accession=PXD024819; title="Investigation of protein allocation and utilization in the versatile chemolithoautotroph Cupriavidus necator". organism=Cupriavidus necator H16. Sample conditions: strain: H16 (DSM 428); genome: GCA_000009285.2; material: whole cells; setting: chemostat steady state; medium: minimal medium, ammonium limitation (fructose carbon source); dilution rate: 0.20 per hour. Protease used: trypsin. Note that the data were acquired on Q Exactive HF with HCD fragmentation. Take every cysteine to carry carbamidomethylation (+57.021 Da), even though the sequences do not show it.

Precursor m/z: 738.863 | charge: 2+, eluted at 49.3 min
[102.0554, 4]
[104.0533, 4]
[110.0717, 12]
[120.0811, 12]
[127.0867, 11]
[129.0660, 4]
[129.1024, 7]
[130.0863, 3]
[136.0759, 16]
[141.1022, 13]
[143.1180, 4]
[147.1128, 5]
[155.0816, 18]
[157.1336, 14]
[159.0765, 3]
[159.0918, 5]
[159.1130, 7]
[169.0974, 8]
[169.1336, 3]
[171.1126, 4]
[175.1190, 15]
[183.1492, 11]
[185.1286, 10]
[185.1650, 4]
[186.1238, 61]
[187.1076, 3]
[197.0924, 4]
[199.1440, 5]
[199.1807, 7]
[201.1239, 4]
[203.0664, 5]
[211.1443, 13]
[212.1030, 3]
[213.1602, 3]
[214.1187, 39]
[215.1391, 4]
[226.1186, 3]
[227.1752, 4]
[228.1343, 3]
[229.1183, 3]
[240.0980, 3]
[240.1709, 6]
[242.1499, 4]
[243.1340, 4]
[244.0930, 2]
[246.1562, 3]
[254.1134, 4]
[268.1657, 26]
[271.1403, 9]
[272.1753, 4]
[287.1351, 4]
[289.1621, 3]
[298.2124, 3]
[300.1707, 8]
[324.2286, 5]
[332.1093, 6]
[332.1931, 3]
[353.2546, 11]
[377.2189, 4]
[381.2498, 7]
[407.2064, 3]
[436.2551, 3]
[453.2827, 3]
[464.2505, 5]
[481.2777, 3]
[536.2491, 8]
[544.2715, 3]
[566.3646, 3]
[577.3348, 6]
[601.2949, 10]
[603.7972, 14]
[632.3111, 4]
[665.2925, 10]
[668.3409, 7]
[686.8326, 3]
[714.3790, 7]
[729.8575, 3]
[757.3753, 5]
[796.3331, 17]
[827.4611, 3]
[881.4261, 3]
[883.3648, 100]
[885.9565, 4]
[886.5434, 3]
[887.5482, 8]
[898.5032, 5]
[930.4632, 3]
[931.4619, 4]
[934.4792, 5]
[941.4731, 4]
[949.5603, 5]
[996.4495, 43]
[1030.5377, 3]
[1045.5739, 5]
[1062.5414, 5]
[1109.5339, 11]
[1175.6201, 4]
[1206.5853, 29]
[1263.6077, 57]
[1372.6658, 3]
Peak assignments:
175.1190 → y1
407.2064 → y3
536.2491 → y4
665.2925 → y5
796.3331 → y6
883.3648 → y7
996.4495 → y8
1109.5339 → y9
1206.5853 → y10
603.7972 → y10^2
1263.6077 → y11
632.3111 → y11^2
214.1187 → b2
271.1403 → b3
481.2777 → b5
941.4731 → b9
197.0924 → b2-NH3
254.1134 → b3-NH3
464.2505 → b5-NH3
577.3348 → b6-NH3
186.1238 → a2
453.2827 → a5
729.8575 → precursor-H2O^2
127.0867 → int. GP-CO
155.0816 → int. GP
183.1492 → int. PL-CO
199.1807 → int. LI-CO
201.1239 → int. IS
211.1443 → int. PL
227.1752 → int. LI
268.1657 → int. GPL
324.2286 → int. PLI
381.2498 → int. GPLI
102.0554 → immonium E
104.0533 → immonium M
Candidates:
1. NVGPLISMEEMTR: confident, 99%
Mods: none
Formula: C61H105N17O21S2
Theoretical neutral mass: 1475.7112 Da
Protein: NADH-quinone oxidoreductase (nuoG, Q0KCS4)
Stretches of unproven order: N1-V2, M11-T12